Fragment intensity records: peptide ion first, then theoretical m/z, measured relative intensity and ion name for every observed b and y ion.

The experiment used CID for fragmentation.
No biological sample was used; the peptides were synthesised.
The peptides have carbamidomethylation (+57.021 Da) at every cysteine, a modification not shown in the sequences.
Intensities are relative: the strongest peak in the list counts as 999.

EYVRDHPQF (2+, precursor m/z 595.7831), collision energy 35
m/z 166.09, Int. 1 y1
m/z 293.11, Int. 11 b2
m/z 294.14, Int. 32 y2
m/z 322.15, Int. 1 y5(2+)
m/z 332.16, Int. 1 b5(2+)
m/z 391.20, Int. 563 y3
m/z 392.18, Int. 80 b3
m/z 400.20, Int. 3 y6(2+)
m/z 400.69, Int. 23 b6(2+)
m/z 449.21, Int. 98 b7(2+)
m/z 449.73, Int. 25 y7(2+)
m/z 513.24, Int. 595 b8(2+)
m/z 528.26, Int. 21 y4
m/z 531.26, Int. 98 y8(2+)
m/z 548.28, Int. 29 b4
m/z 643.28, Int. 18 y5
m/z 663.31, Int. 95 b5
m/z 799.38, Int. 47 y6
m/z 800.37, Int. 999 b6
m/z 897.42, Int. 21 b7
m/z 898.45, Int. 37 y7
m/z 1025.48, Int. 3 b8
m/z 1061.52, Int. 1 y8

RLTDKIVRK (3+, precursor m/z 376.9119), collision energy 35
m/z 147.11, Int. 22 y1
m/z 152.11, Int. 1 y2(2+)
m/z 186.12, Int. 2 b3(2+)
m/z 201.64, Int. 6 y3(2+)
m/z 258.19, Int. 573 y4(2+)
m/z 270.19, Int. 89 b2
m/z 303.21, Int. 93 y2
m/z 307.68, Int. 20 b5(2+)
m/z 322.23, Int. 918 y5(2+)
m/z 371.24, Int. 581 b3
m/z 379.75, Int. 1 y6(2+)
m/z 402.28, Int. 892 y3
m/z 413.76, Int. 25 b7(2+)
m/z 430.27, Int. 9 y7(2+)
m/z 486.27, Int. 999 b4
m/z 491.81, Int. 210 b8(2+)
m/z 515.37, Int. 565 y4
m/z 614.36, Int. 401 b5
m/z 643.46, Int. 10 y5
m/z 727.45, Int. 3 b6
m/z 758.49, Int. 2 y6
m/z 826.51, Int. 5 b7
m/z 859.54, Int. 3 y7
m/z 972.62, Int. 1 y8

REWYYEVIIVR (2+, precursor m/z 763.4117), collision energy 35
m/z 274.19, Int. 47 y2
m/z 286.15, Int. 96 b2
m/z 300.22, Int. 4 y5(2+)
m/z 364.74, Int. 5 y6(2+)
m/z 387.27, Int. 79 y3
m/z 399.68, Int. 11 b5(2+)
m/z 446.27, Int. 14 y7(2+)
m/z 464.20, Int. 52 b6(2+)
m/z 472.23, Int. 50 b3
m/z 500.36, Int. 126 y4
m/z 513.74, Int. 133 b7(2+)
m/z 570.28, Int. 71 b8(2+)
m/z 599.42, Int. 827 y5
m/z 626.82, Int. 31 b9(2+)
m/z 635.29, Int. 152 b4
m/z 685.36, Int. 20 y10(2+)
m/z 728.47, Int. 176 y6
m/z 798.36, Int. 156 b5
m/z 891.53, Int. 329 y7
m/z 927.40, Int. 999 b6
m/z 1026.47, Int. 680 b7
m/z 1054.59, Int. 321 y8
m/z 1139.55, Int. 782 b8
m/z 1240.67, Int. 773 y9
m/z 1252.64, Int. 566 b9
m/z 1351.70, Int. 673 b10
m/z 1369.72, Int. 559 y10

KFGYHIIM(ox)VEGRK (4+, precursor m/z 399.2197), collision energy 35
m/z 120.75, Int. 1 y3(3+)
m/z 147.11, Int. 3 y1
m/z 152.11, Int. 1 y2(2+)
m/z 167.10, Int. 1 b3(2+)
m/z 180.62, Int. 55 y3(2+)
m/z 245.14, Int. 2 y4(2+)
m/z 248.63, Int. 1 b4(2+)
m/z 249.47, Int. 1 b6(3+)
m/z 276.17, Int. 2 b2
m/z 283.49, Int. 1 y7(3+)
m/z 287.17, Int. 1 b7(3+)
m/z 294.68, Int. 61 y5(2+)
m/z 303.21, Int. 25 y2
m/z 317.16, Int. 36 b5(2+)
m/z 321.19, Int. 27 y8(3+)
m/z 333.19, Int. 15 b3
m/z 336.18, Int. 28 b8(3+)
m/z 360.24, Int. 122 y3
m/z 366.87, Int. 33 y9(3+)
m/z 368.19, Int. 40 y6(2+)
m/z 373.70, Int. 16 b6(2+)
m/z 412.21, Int. 1 b10(3+)
m/z 424.74, Int. 135 y7(2+)
m/z 430.24, Int. 23 b7(2+)
m/z 431.22, Int. 3 b11(3+)
m/z 440.24, Int. 155 y11(3+)
m/z 481.28, Int. 269 y8(2+)
m/z 489.28, Int. 999 y4
m/z 496.26, Int. 27 b4
m/z 503.76, Int. 46 b8(2+)
m/z 549.81, Int. 25 y9(2+)
m/z 553.30, Int. 41 b9(2+)
m/z 588.35, Int. 32 y5
m/z 631.34, Int. 16 y10(2+)
m/z 633.31, Int. 20 b5
m/z 659.85, Int. 27 y11(2+)
m/z 733.38, Int. 1 y12(2+)
m/z 735.38, Int. 7 y6
m/z 746.40, Int. 2 b6
m/z 848.47, Int. 1 y7
m/z 859.48, Int. 1 b7
m/z 1006.52, Int. 1 b8

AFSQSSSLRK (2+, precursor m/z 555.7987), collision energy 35
m/z 219.11, Int. 136 b2
m/z 303.21, Int. 67 y2
m/z 306.14, Int. 51 b3
m/z 339.20, Int. 16 y6(2+)
m/z 403.23, Int. 68 y7(2+)
m/z 416.30, Int. 102 y3
m/z 434.20, Int. 31 b4
m/z 446.75, Int. 999 y8(2+)
m/z 482.75, Int. 50 b9(2+)
m/z 503.33, Int. 230 y4
m/z 520.28, Int. 320 y9(2+)
m/z 521.24, Int. 74 b5
m/z 590.36, Int. 364 y5
m/z 608.27, Int. 12 b6
m/z 677.39, Int. 672 y6
m/z 695.30, Int. 16 b7
m/z 805.45, Int. 201 y7
m/z 808.38, Int. 10 b8
m/z 892.48, Int. 495 y8
m/z 964.48, Int. 206 b9
m/z 1039.55, Int. 3 y9

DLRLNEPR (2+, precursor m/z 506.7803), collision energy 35
m/z 175.12, Int. 53 y1
m/z 229.12, Int. 3 b2
m/z 258.13, Int. 1 y4(2+)
m/z 272.17, Int. 668 y2
m/z 314.67, Int. 1 y5(2+)
m/z 371.20, Int. 1 b6(2+)
m/z 385.22, Int. 16 b3
m/z 392.72, Int. 14 y6(2+)
m/z 401.21, Int. 2 y3
m/z 419.72, Int. 1 b7(2+)
m/z 449.27, Int. 999 y7(2+)
m/z 498.30, Int. 112 b4
m/z 515.26, Int. 12 y4
m/z 612.35, Int. 23 b5
m/z 628.34, Int. 35 y5
m/z 741.39, Int. 669 b6
m/z 784.44, Int. 1 y6
m/z 838.44, Int. 4 b7

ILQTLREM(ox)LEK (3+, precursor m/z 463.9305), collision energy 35
m/z 147.11, Int. 3 y1
m/z 195.12, Int. 1 y3(2+)
m/z 227.18, Int. 87 b2
m/z 276.16, Int. 2 y2
m/z 333.16, Int. 2 y5(2+)
m/z 355.23, Int. 20 b3
m/z 363.24, Int. 3 b6(2+)
m/z 389.24, Int. 3 y3
m/z 411.21, Int. 10 y6(2+)
m/z 427.76, Int. 9 b7(2+)
m/z 456.28, Int. 7 b4
m/z 501.28, Int. 1 b8(2+)
m/z 518.28, Int. 76 y8(2+)
m/z 536.27, Int. 2 y4
m/z 557.82, Int. 2 b9(2+)
m/z 569.37, Int. 3 b5
m/z 582.31, Int. 999 y9(2+)
m/z 622.34, Int. 7 b10(2+)
m/z 638.85, Int. 212 y10(2+)
m/z 665.32, Int. 4 y5
m/z 725.47, Int. 1 b6
m/z 821.42, Int. 1 y6
m/z 854.51, Int. 1 b7
m/z 1035.55, Int. 1 y8
m/z 1114.63, Int. 1 b9

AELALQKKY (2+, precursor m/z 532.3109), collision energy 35
m/z 182.08, Int. 73 y1
m/z 201.09, Int. 346 b2
m/z 283.67, Int. 2 y4(2+)
m/z 310.18, Int. 181 y2
m/z 314.17, Int. 302 b3
m/z 340.21, Int. 83 y5(2+)
m/z 375.73, Int. 70 y6(2+)
m/z 377.73, Int. 2 b7(2+)
m/z 385.21, Int. 263 b4
m/z 432.27, Int. 999 y7(2+)
m/z 438.27, Int. 148 y3
m/z 441.77, Int. 186 b8(2+)
m/z 496.79, Int. 113 y8(2+)
m/z 498.29, Int. 282 b5
m/z 566.33, Int. 139 y4
m/z 626.35, Int. 145 b6
m/z 679.41, Int. 369 y5
m/z 750.45, Int. 429 y6
m/z 754.45, Int. 91 b7
m/z 863.53, Int. 270 y7
m/z 882.54, Int. 152 b8
m/z 992.58, Int. 3 y8

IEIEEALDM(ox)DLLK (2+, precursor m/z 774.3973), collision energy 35
m/z 243.13, Int. 139 b2
m/z 260.20, Int. 80 y2
m/z 356.22, Int. 75 b3
m/z 373.28, Int. 60 y3
m/z 432.23, Int. 2 y7(2+)
m/z 485.26, Int. 114 b4
m/z 488.31, Int. 172 y4
m/z 532.27, Int. 22 y9(2+)
m/z 596.79, Int. 74 y10(2+)
m/z 614.30, Int. 180 b5
m/z 635.34, Int. 228 y5
m/z 653.33, Int. 469 y11(2+)
m/z 685.34, Int. 431 b6
m/z 717.86, Int. 42 y12(2+)
m/z 750.37, Int. 999 y6
m/z 798.42, Int. 283 b7
m/z 863.45, Int. 687 y7
m/z 913.45, Int. 158 b8
m/z 934.49, Int. 711 y8
m/z 1060.49, Int. 126 b9
m/z 1063.53, Int. 564 y9
m/z 1175.51, Int. 97 b10
m/z 1192.58, Int. 412 y10
m/z 1288.60, Int. 243 b11
m/z 1305.66, Int. 346 y11
m/z 1401.68, Int. 356 b12
m/z 1434.70, Int. 16 y12

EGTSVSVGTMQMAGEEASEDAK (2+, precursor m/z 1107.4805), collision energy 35
m/z 333.18, Int. 21 y3
m/z 375.15, Int. 9 b4
m/z 462.22, Int. 28 y4
m/z 474.22, Int. 27 b5
m/z 549.25, Int. 118 y5
m/z 561.25, Int. 32 b6
m/z 569.24, Int. 6 y11(2+)
m/z 620.29, Int. 87 y6
m/z 633.27, Int. 9 y12(2+)
m/z 660.32, Int. 31 b7
m/z 717.34, Int. 27 b8
m/z 749.31, Int. 155 y14(2+)
m/z 749.33, Int. 155 y7
m/z 818.39, Int. 27 b9
m/z 827.36, Int. 30 y16(2+)
m/z 870.87, Int. 67 y17(2+)
m/z 878.37, Int. 77 y8
m/z 920.41, Int. 56 y18(2+)
m/z 935.40, Int. 516 y9
m/z 949.43, Int. 32 b10
m/z 963.92, Int. 30 y19(2+)
m/z 1006.43, Int. 422 y10
m/z 1014.45, Int. 27 y20(2+)
m/z 1042.96, Int. 41 y21(2+)
m/z 1077.49, Int. 81 b11
m/z 1137.47, Int. 294 y11
m/z 1208.53, Int. 68 b12
m/z 1265.53, Int. 317 y12
m/z 1279.57, Int. 58 b13
m/z 1336.59, Int. 18 b14
m/z 1396.57, Int. 260 y13
m/z 1465.63, Int. 51 b15
m/z 1497.62, Int. 149 y14
m/z 1554.64, Int. 999 y15
m/z 1594.67, Int. 38 b16
m/z 1653.71, Int. 186 y16
m/z 1665.71, Int. 47 b17
m/z 1740.74, Int. 427 y17
m/z 1752.74, Int. 11 b18
m/z 1839.81, Int. 12 y18
m/z 1881.78, Int. 15 b19
m/z 1926.84, Int. 2 y19
m/z 1996.81, Int. 48 b20